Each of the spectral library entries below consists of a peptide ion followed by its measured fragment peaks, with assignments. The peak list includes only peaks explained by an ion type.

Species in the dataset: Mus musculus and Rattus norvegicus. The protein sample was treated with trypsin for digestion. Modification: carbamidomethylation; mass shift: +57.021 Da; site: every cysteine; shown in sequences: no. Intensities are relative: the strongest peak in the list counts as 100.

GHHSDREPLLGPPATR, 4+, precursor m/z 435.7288
102.06; 2 <E immonium> / 110.07; 15 <H immonium>
112.09; 2 <R-17 immonium> / 158.09; 6 <y(1)-17>
167.09; 6 <a(2)> / 175.12; 33 <y(1)>
195.09; 25 <b(2)> / 222.63; 3 <y(4)^2>
259.14; 4 <y(2)-17> / 271.16; 13 <y(5)^2>
276.17; 3 <y(2)> / 306.14; 4 <b(8)^3>
314.14; 9 <b(3)-18> / 347.20; 7 <y(3)>
410.18; 13 <b(7)^2> / 444.26; 100 <y(4)>
449.70; 4 <b(8)-18^2> / 458.70; 19 <b(8)^2>
506.24; 5 <b(9)-18^2> / 515.25; 26 <b(9)^2>
541.31; 8 <y(5)> / 571.79; 6 <b(10)^2>
591.30; 4 <b(11)-18^2> / 598.33; 10 <y(6)>
600.30; 11 <b(11)^2> / 819.34; 3 <b(7)>
1029.47; 4 <b(9)>
Estimated probability: 99%

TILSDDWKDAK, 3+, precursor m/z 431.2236
129.10; 19 <y(1)-18> / 130.09; 7 <y(1)-17>
147.11; 11 <y(1)> / 159.09; 9 <W immonium>
175.07; 1 <SD-28 internal> / 187.14; 100 <a(2)>
200.14; 3 <y(2)-18> / 201.12; 8 <y(2)-17>
203.07; 3 <SD internal> / 215.14; 10 <b(2)>
218.15; 23 <y(2)> / 274.12; 1 <DW-28 internal>
302.11; 1 <DW internal> / 315.18; 2 <y(5)-18^2>
318.09; 5 <SDD internal> / 324.18; 1 <y(5)^2>
333.18; 7 <y(3)> / 381.69; 1 <y(6)^2>
417.14; 1 <DDW internal> / 439.21; 1 <y(7)^2>
443.27; 2 <y(4)-18> / 461.27; 5 <y(4)>
482.72; 6 <y(8)^2> / 504.17; 2 <SDDW internal>
539.26; 4 <y(9)^2> / 545.24; 3 <DDWK internal>
647.35; 7 <y(5)> / 745.35; 2 <y(6)-17>
762.37; 6 <y(6)> / 859.39; 1 <y(7)-18>
860.38; 6 <y(7)-17> / 877.40; 10 <y(7)>
946.43; 2 <y(8)-18> / 964.44; 18 <y(8)>
Estimated probability: 99%